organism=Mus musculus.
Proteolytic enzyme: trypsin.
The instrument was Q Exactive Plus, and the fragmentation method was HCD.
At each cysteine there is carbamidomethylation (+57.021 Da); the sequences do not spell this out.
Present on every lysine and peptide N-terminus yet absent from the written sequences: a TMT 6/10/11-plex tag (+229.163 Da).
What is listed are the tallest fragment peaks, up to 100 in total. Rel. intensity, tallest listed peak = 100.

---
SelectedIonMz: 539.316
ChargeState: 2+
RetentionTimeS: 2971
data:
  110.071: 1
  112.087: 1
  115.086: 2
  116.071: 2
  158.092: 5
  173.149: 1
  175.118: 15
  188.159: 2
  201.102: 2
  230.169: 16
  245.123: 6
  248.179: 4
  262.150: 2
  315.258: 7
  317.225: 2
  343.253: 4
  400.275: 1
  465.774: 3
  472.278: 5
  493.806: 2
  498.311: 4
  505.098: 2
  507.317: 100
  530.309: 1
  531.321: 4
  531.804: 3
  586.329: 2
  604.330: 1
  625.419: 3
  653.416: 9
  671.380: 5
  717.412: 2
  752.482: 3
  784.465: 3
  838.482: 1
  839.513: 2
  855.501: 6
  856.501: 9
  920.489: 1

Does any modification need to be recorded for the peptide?
Yes, specifically oxidation on M3.

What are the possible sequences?
LGM(+15.99)GLVSR
Match probability: 99%
Close rivals: none in contention

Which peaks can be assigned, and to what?
112.087 -> imm R-NH3 | 158.092 -> y1-NH3 | 175.118 -> y1 | 230.169 -> cleaved tag | 245.123 -> y2-NH3 | 262.150 -> y2 | 315.258 -> a1 | 343.253 -> b1 | 400.275 -> b2 | 507.317 -> parent-CH4SO 2+ | 530.309 -> parent-H2O 2+ | 531.321 -> y5 | 604.330 -> b4 | 653.416 -> b5-CH4SO | 671.380 -> y7-CH4SO | 717.412 -> b5 | 752.482 -> b6-CH4SO | 839.513 -> b7-CH4SO

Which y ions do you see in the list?
y1, y2 and y5.